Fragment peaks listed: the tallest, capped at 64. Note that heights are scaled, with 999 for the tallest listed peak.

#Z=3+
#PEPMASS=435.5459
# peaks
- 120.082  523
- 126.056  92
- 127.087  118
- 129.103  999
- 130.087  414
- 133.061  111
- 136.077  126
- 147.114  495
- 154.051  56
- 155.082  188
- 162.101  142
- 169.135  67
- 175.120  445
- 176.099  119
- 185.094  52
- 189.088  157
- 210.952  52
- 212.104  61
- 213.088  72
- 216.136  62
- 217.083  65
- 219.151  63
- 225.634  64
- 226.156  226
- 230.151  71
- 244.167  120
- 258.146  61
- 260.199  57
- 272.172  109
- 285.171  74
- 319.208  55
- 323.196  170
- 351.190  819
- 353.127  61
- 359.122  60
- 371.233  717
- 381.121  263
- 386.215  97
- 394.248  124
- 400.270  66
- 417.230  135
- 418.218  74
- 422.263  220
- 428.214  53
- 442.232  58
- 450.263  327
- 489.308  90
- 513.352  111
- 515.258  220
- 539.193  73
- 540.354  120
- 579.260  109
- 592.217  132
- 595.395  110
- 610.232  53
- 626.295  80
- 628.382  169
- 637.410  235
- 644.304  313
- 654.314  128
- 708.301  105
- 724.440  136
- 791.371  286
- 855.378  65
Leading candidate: RGHVFEEM(ox)QR
Match probability: 0.99
Bond coverage: 6 of 9
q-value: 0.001
Neutral mass: 1303.616 Da
Residues whose order the peaks leave open: R1-H3, M8-Q9
Annotated peaks:
m/z 175.120: y1
m/z 579.260: y4
m/z 708.301: y5
m/z 855.378: y6
m/z 351.190: b3
m/z 176.099: b3^2+
m/z 450.263: b4
m/z 225.634: b4^2+
m/z 428.214: b7^2+
m/z 285.171: y2-H2O
m/z 386.215: y3-CH4SO
m/z 515.258: y4-CH4SO
m/z 644.304: y5-CH4SO
m/z 791.371: y6-CH4SO
m/z 323.196: a3
m/z 422.263: a4
m/z 120.082: immonium F

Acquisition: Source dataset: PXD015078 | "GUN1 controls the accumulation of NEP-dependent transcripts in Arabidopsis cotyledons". This sample is of Arabidopsis thaliana origin. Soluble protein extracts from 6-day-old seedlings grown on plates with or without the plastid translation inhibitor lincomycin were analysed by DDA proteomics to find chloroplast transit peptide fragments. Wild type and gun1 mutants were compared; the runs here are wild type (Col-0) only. Protease: trypsin. Measurements were performed with Q Exactive as the instrument.